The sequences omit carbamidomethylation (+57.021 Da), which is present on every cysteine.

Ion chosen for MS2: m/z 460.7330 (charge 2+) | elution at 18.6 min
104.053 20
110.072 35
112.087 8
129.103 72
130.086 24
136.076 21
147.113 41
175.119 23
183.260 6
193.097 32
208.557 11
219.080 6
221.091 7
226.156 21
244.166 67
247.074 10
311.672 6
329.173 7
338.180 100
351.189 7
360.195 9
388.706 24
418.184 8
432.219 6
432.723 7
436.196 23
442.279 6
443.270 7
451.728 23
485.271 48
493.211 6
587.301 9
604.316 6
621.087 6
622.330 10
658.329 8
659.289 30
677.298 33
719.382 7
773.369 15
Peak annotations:
110.07 immonium H
129.10 y1-H2O
130.09 y1-NH3
147.11 y1
226.16 y2-H2O
244.17 y2
311.67 y6++
351.19 y7-H2O++
360.20 y7++
388.71 y8++
418.18 b5-H2O
432.22 y9++
436.20 b5
451.73 precursor-H2O++
485.27 y5
493.21 b6
604.32 y6-H2O
622.33 y6
659.29 b8-H2O
677.30 b8
719.38 y7
Suggested sequence: GSGPHGPSPK
Reliability: 0.99
Alternative assignments: none
PTMs: none
Formula: C39H61N13O13
Monoisotopic mass: 919.4512 Da
Mass error: +0.3 ppm
Intensity explained: 62%
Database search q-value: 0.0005
Observed mass: 919.451 Da
Order taken from the database: P7-S8

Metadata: Species of origin: Homo sapiens. Sample conditions: run type: fraction series; material: kidney cortex biopsy, pooled; fraction: gel slice 12. Proteolysis: trypsin. Measurements were performed with Q Exactive HF as the instrument.